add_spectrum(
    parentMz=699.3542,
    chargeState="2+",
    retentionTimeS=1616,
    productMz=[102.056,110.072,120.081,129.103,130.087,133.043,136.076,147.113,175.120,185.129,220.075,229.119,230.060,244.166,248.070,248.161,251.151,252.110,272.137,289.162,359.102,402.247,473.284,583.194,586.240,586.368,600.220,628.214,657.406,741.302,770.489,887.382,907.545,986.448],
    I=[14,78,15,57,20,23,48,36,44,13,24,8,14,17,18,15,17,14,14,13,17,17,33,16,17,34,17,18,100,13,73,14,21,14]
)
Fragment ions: 102.056 -> immonium E | 110.072 -> immonium H | 133.043 -> a1 | 175.120 -> y1 | 185.129 -> int LA | 220.075 -> a2 | 230.060 -> b2-H2O | 248.070 -> b2 | 251.151 -> int HL | 252.110 -> int NH | 272.137 -> y2-NH3 | 289.162 -> y2 | 359.102 -> b3-H2O | 402.247 -> y3 | 473.284 -> y4 | 586.368 -> y5 | 600.220 -> a5 | 628.214 -> b5 | 657.406 -> y6 | 741.302 -> b6 | 770.489 -> y7 | 907.545 -> y8
Candidate peptides: {"C[Carbamidomethyl]SENHLALALNR": "secure, 99%"}
Modified residues: carbamidomethylation on C1 | Molecular formula: C57H96N20O19S | Monoisotopic mass: 1396.6881 Da | Cleavages seen: 9 of 11 | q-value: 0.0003 | From protein: Albumin (ALB, P35747) | Neutral mass: 1396.694 Da

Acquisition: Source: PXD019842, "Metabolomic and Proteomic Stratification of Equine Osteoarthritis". Sample from Equus caballus. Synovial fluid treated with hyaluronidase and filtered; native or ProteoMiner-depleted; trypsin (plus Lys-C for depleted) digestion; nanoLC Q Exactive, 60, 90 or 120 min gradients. Sample details: material: synovial fluid; extract: native (no depletion). Peptides were generated by digestion with trypsin. Analysis was carried out on Q Exactive.